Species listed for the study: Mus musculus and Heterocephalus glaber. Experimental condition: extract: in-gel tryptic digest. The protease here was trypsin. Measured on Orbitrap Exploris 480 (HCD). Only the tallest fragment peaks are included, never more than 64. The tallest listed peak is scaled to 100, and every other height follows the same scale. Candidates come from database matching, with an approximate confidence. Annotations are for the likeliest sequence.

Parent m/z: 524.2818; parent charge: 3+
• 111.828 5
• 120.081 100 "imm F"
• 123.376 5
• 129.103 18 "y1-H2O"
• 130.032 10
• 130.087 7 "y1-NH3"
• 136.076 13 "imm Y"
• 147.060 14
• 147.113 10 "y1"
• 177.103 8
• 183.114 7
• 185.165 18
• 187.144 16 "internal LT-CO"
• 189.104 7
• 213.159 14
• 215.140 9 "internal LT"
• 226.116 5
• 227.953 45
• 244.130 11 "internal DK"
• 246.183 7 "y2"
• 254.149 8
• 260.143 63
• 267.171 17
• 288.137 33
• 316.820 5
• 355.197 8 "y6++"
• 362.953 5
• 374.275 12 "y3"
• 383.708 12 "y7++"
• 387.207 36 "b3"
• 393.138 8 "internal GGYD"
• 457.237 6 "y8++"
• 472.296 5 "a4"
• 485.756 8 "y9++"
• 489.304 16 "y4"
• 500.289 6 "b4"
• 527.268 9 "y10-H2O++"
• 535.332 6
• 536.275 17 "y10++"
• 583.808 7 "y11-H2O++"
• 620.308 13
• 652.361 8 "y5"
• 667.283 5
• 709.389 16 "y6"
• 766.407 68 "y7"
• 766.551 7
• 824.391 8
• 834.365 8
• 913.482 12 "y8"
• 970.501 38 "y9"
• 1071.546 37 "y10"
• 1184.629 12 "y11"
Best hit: C[Carbamidomethyl]LLLTGFGGYDKVK (confidence 99%)
Elemental formula: C72H115N17O20S | Monoisotopic mass: 1569.8225 Da | Mass error: +0.7 ppm | Explained intensity: 63% | Bonds covered: 11 of 13 | Source protein: Synaptic vesicle membrane protein VAT-1 homolog (Vat1, A0AAX6RFJ1) | Species: Heterocephalus glaber | Observed mass: 1569.824 Da | Order taken from the database: C1-L3